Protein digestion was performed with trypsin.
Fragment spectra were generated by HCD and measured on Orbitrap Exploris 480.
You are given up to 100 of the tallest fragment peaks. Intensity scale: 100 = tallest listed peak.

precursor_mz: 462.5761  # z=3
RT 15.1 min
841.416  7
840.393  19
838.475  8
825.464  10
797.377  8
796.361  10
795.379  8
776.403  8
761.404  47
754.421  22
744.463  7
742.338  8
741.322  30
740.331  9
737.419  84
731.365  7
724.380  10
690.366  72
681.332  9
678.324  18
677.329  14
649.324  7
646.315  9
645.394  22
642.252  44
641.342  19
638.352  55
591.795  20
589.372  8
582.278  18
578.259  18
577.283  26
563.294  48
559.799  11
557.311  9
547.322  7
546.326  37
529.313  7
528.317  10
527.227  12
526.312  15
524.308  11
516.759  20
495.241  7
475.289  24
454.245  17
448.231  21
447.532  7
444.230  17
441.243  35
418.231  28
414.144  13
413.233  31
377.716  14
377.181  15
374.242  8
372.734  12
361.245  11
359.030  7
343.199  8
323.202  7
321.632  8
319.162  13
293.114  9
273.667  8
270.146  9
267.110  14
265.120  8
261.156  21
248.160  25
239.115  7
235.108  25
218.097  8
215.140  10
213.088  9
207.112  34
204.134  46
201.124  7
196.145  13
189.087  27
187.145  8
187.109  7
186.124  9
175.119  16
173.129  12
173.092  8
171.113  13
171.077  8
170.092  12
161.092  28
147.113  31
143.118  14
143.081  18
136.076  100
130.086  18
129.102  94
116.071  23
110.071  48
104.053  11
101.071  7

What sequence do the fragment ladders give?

The 3+ precursor at m/z 462.5761 corresponds to a neutral mass of 1384.706 Da.

The y series is read from the C-terminus and starts from water plus a proton (19.018):
y1 147.113: +128.095 = K
y2 204.134: +57.021 = G
y3 319.162: +115.028 = D
y4 418.231: +99.069 = V
y5 546.326: +128.095 = K
y6 645.394: +99.068 = V
y7 744.463: +99.069 = V
From the last y ion up to MH+: 641.25 = residues not identified by this step

b series read N-terminus first; origin at a proton (1.007):
b2 267.110: +266.103 = a gap (could be E + H, in either order)
b3 414.144: +147.034 = M(+15.99)
b4 527.227: +113.083 = L/I
b5 642.252: +115.025 = D
b6 741.322: +99.070 = V
b7 840.393: +99.071 = V

Combined: <gap 266.103>M[Oxidation]LDVVKVDGK. These steps give only the mass of each gap. Leu and Ile weigh the same, so both are written L.

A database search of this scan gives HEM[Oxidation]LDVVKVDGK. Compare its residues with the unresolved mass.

266.103: HE, 266.102 by calculation
The whole peptide comes to 1384.702 Da, against 1384.706 measured.

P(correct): 99%
Fragment assignments:
ion	m/z
immonium M	104.053
immonium H	110.071
y1-H2O	129.102
y1-NH3	130.086
y1	147.113
y2-H2O	186.124
y2-NH3	187.109
y2	204.134
a2	239.115
b2	267.110
y5++	273.667
y3	319.162
b5++	321.632
y6++	323.202
internal KVD	343.199
y7++	372.734
b3	414.144
y4	418.231
p-CH4SO+++	441.243
b4	527.227
y5-H2O	528.317
y5	546.326
b5-CH4SO	578.259
b10++	591.795
b5	642.252
y6	645.394
b6-CH4SO	677.329
b6	741.322
y7	744.463
b7	840.393
Likely also present: STVNYITK/2 at m/z 463.25, with b2 189.087, y2 248.160, y3 361.245, y4 524.308, y5 638.352, y6 737.419